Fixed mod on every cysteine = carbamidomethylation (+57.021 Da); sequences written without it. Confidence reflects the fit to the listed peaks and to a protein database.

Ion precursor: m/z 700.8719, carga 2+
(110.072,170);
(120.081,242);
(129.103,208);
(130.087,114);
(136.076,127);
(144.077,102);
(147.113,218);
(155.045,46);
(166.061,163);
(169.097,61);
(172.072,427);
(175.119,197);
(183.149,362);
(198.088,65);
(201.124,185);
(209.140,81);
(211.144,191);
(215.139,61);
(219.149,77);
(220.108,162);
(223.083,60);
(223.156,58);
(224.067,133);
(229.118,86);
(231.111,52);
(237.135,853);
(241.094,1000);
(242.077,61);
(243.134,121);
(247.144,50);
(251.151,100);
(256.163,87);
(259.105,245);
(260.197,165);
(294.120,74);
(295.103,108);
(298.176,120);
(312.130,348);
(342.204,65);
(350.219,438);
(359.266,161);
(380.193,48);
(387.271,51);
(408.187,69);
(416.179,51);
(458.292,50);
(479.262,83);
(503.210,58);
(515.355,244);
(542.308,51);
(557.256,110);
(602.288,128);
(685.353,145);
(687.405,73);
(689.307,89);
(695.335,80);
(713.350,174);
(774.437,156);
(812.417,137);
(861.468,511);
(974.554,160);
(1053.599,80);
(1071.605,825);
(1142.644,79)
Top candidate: NGSAPLSSGDGVVLK
Probability: 0.99
Mass error: -1.0 ppm
Matched intensity: 58%
Backbone bonds with an ion: 11 of 14
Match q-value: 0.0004
Identified fragments: [(129.10, "y_1-H2O"), (130.09, "y_1-NH3"), (144.08, "a_2"), (147.11, "y_1"), (155.05, "b_2-NH3"), (169.10, "internal AP"), (172.07, "b_2"), (183.15, "internal PL-CO"), (201.12, "internal LS"), (211.14, "internal PL"), (231.11, "a_3"), (241.09, "b_3-H2O"), (242.08, "b_3-NH3"), (259.11, "b_3"), (260.20, "y_2"), (298.18, "internal PLS"), (312.13, "b_4-H2O"), (359.27, "y_3"), (479.26, "y_10-NH3++"), (515.36, "y_5"), (557.26, "internal PLSSGD"), (687.41, "y_7"), (774.44, "y_8"), (861.47, "y_9"), (974.55, "y_10"), (1053.60, "y_11-H2O"), (1071.61, "y_11"), (1142.64, "y_12")]

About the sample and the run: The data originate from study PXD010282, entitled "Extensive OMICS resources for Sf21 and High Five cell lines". The study's record names Spodoptera frugiperda and Trichoplusia ni. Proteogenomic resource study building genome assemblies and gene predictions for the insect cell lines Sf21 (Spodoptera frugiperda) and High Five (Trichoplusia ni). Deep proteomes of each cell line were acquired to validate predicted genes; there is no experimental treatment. The sample: strain: Sf21; material: cells; extract: tryptic peptides, high pH reversed-phase prefractionated; method: MaxQuant Andromeda peak list, HCD FTMS. Protein digestion was performed with trypsin. Charge deconvolution was applied to those fragments whose charge was readable.